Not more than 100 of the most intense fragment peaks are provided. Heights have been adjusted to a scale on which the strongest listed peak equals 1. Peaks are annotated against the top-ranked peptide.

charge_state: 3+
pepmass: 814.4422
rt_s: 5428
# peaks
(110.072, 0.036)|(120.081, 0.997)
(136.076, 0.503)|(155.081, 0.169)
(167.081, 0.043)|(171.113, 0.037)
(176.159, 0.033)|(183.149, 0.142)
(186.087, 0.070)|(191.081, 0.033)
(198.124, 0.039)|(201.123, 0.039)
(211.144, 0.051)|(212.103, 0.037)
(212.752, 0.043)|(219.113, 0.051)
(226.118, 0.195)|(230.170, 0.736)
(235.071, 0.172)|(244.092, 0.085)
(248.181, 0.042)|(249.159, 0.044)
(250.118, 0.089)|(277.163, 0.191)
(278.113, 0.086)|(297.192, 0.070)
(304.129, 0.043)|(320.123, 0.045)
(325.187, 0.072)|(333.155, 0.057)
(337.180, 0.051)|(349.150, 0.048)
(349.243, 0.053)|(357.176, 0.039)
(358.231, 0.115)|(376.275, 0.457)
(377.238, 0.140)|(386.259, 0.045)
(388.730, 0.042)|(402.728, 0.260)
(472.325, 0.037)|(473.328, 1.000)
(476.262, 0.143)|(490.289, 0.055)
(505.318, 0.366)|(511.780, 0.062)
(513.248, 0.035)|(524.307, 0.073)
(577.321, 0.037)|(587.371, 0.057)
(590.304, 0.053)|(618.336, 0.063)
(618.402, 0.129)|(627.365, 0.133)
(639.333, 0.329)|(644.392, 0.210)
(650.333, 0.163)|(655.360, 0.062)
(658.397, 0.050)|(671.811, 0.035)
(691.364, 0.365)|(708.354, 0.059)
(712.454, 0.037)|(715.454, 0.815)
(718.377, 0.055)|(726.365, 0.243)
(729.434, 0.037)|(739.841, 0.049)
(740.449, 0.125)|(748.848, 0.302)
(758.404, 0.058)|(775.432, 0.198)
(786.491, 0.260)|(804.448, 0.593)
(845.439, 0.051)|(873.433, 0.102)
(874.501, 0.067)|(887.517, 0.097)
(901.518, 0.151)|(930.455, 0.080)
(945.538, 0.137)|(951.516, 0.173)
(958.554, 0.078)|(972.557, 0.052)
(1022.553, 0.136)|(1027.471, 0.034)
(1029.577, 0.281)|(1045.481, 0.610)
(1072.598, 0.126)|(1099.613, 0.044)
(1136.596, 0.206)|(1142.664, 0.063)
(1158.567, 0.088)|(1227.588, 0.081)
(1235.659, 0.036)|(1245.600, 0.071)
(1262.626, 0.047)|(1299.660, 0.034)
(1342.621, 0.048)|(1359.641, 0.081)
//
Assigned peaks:
- y1, 376.275
- y2, 505.318
- y3, 618.402
- y4, 715.454
- y4 2+, 358.231
- y5, 786.491
- y6, 901.518
- y7, 972.557
- y8, 1029.577
- y9, 1142.664
- b2, 490.289
- b3, 577.321
- b4, 691.364
- b5, 804.448
- b6, 951.516
- b7, 1022.553
- b8, 1136.596
- b9, 1299.660
- b4-CH4SO, 627.365
- b5-CH4SO, 740.449
- b6-CH4SO, 887.517
- b7-CH4SO, 958.554
- b8-CH4SO, 1072.598
- b9-CH4SO, 1235.659
- internal GAD, 244.092
- internal FAN, 333.155
- internal ANY, 349.150
- internal LGAD, 357.176
- F immonium, 120.081
- Y immonium, 136.076
- cleaved tag, 230.170
Proposed peptide: [+229.1629]-M[+15.9949]LSNLFANYLGADAPIEK[+229.1629] - 99%
Modifications: a TMT 6/10/11-plex tag on the N-terminus, oxidation on M1 and a TMT 6/10/11-plex tag on K18
Molecular formula: C105[13C]8H179N23[15N]2O32S
Error: -1.2 ppm
Cleavages seen: 16 of 17
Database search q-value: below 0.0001
Protein's organism: Equus caballus
Measured neutral mass: 2440.305 Da

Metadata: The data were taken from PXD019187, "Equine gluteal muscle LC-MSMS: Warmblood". Derived from Equus caballus. Experimental condition: strain: Warmblood; material: gluteus medius muscle; mixed groups: myofibrillar myopathy and control horses in one TMT10 set; extract: RIPA buffer protein extract, tryptic peptides. The protein sample was treated with trypsin for digestion. The experiment used Q Exactive HF as its mass spectrometer.